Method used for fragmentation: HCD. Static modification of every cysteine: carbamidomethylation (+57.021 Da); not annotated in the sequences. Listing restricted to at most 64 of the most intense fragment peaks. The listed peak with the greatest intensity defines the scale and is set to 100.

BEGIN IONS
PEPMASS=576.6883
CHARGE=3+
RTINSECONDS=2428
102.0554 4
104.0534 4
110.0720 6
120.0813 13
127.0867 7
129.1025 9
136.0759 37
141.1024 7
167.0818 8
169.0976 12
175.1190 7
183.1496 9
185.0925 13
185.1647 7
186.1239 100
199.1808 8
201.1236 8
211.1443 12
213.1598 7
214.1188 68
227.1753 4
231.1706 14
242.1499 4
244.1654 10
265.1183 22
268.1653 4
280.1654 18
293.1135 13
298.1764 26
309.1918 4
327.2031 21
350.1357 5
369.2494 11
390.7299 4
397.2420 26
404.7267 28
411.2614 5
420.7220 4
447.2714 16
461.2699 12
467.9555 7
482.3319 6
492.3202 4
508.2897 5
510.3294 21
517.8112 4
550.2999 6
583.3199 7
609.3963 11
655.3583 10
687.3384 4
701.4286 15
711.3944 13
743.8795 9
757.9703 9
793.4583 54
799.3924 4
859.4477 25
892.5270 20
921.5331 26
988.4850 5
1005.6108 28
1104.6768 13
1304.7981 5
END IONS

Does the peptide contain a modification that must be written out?
No, none.

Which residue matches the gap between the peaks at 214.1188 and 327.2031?
The distance between the peaks is 113.0843, which fits the residue mass of leucine or isoleucine (L/I), 113.0841.

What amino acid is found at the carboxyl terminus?
K, lysine.

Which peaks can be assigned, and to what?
{"244.1654": "y(2)", "583.3199": "y(5)", "793.4583": "y(7)", "892.5270": "y(8)", "1005.6108": "y(9)", "1104.6768": "y(10)", "1304.7981": "y(12)", "701.4286": "y(13)^2", "467.9555": "y(13)^3", "757.9703": "y(14)^2", "214.1188": "b(2)", "327.2031": "b(3)", "129.1025": "y(1)-H2O", "309.1918": "b(3)-H2O", "186.1239": "a(2)", "167.0818": "int. PS-H2O", "183.1496": "int. LP-CO", "185.0925": "int. PS", "185.1647": "int. VL-CO", "201.1236": "int. SL", "211.1443": "int. LP", "213.1598": "int. VL", "280.1654": "int. LPS-H2O", "298.1764": "int. LPS", "397.2420": "int. VLPS", "411.2614": "int. LPSL", "447.2714": "int. VPLH", "510.3294": "int. PSLVL", "550.2999": "int. PLHTT", "609.3963": "int. PSLVLV", "110.0720": "imm H"}

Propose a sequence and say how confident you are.
NVLPSLVLVPLHTTPK 99%